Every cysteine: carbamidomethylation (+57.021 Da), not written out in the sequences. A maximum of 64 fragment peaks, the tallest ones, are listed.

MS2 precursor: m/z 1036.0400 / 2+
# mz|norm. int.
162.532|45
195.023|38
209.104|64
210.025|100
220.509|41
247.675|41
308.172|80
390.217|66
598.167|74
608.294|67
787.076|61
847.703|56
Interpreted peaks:
- b3, 308.172
- b5, 608.294
- y3, 390.217
- b2, 209.104
Interpretation: AHVHYVVTEYGIAQLWGK (0.60) or other (0.40)
Measured neutral mass: 2070.065 Da

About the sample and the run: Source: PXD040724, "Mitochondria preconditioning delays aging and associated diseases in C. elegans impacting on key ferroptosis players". Sample from Caenorhabditis elegans. Experimental condition: material: whole worms; extract: tryptic digest of worm lysate. Digestion was done with trypsin. Measured on Q Exactive.